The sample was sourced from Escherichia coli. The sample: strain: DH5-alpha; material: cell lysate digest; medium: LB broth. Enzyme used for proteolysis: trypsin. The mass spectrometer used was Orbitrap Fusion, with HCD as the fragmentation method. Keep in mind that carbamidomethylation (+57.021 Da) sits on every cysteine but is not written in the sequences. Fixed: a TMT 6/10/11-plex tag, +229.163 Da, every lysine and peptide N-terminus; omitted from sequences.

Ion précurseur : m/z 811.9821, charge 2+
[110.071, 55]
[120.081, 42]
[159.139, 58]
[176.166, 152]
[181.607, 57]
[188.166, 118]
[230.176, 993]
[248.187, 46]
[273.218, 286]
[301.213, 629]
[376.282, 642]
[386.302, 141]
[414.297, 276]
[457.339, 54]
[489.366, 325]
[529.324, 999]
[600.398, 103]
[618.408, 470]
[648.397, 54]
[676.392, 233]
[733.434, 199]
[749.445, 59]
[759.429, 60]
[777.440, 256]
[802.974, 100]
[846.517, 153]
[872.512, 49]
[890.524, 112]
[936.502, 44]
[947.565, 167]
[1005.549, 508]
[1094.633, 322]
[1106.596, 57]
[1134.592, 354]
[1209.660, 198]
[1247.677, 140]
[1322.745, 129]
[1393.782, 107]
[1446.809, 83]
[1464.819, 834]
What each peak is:
y1 376.282
y2 489.366
y3 618.408
y4 733.434
y5 846.517
y6 947.565
y7 1094.633
y8 1209.660
y9 1322.745
b1 301.213
b2 414.297
b3 529.324
b4 676.392
b5 777.440
b6 890.524
b7 1005.549
b8 1134.592
b9 1247.677
y3-H2O 600.398
b5-H2O 759.429
b6-H2O 872.512
a1 273.218
a2 386.302
a4 648.397
a5 749.445
a8 1106.596
precursor-H2O(2+) 802.974
F immonium 120.081
Match: AIDFTLDEIK, probability 99%
Modified residues: only the fixed ones; Formula: C69[13C]8H125N13[15N]2O22; Calculated mass: 1621.9333 Da; Error: +10.1 ppm; Matched intensity: 73%; From protein: Glycerophosphodiester phosphodiesterase, periplasmic (glpQ, P09394); Species: Escherichia coli